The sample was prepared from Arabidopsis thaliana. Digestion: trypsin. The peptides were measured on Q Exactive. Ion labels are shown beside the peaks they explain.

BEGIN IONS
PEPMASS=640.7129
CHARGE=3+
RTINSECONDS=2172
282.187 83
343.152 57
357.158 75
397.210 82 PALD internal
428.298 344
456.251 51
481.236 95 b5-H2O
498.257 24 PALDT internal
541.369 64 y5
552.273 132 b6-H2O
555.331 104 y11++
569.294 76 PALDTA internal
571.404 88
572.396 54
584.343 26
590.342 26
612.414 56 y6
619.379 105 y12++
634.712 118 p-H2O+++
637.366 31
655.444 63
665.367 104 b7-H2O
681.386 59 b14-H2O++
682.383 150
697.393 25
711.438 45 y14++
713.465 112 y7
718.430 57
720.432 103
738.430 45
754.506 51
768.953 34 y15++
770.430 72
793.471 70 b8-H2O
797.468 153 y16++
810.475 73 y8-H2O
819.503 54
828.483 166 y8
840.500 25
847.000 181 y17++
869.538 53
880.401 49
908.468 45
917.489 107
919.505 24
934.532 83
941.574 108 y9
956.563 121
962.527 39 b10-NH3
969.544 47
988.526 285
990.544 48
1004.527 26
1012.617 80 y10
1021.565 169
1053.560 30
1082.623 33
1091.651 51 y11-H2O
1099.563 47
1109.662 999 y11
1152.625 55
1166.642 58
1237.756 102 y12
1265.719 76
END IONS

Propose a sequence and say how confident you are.
QVVGDALKPALDTALPIAK
Conf.: 99%

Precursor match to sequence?
We calculate m/z 640.7103, so the error is +4.0 ppm.

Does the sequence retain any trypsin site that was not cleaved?
No.